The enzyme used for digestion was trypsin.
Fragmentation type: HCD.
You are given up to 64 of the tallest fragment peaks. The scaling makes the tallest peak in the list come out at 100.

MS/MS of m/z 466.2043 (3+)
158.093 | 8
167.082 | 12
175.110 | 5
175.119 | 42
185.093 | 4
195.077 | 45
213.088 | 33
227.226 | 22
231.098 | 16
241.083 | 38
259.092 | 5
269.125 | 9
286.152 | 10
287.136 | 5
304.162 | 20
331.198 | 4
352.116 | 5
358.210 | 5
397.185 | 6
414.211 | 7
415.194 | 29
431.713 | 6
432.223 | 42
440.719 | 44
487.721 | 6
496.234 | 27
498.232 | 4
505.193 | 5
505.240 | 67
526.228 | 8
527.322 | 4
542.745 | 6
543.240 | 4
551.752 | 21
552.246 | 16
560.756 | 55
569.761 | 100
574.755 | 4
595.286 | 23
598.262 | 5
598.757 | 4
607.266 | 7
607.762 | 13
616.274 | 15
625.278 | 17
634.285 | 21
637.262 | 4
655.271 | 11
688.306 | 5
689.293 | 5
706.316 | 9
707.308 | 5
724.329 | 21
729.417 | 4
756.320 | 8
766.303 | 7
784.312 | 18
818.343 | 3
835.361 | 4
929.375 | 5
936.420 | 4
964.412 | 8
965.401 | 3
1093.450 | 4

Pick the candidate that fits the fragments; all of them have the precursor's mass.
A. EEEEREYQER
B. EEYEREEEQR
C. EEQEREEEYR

EEEEREYQER, candidate A. b and y ions that find a matching peak: 11 for A, 7 for B and 4 for C.

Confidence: confident
Explained peaks:
- y1, 175.119
- y2, 304.162
- y3, 432.223
- y4, 595.286
- y5, 724.329
- y6++, 440.719
- y7++, 505.240
- y8++, 569.761
- y9++, 634.285
- b2, 259.092
- b8, 1093.450
- y1-NH3, 158.093
- y2-H2O, 286.152
- y2-NH3, 287.136
- y3-H2O, 414.211
- y3-NH3, 415.194
- y5-H2O, 706.316
- y5-NH3, 707.308
- y6-H2O++, 431.713
- y7-H2O++, 496.234
- y8-H2O++, 560.756
- y9-H2O++, 625.278
- b2-H2O, 241.083
- b5-H2O, 655.271
- b6-H2O, 784.312
- a2, 231.098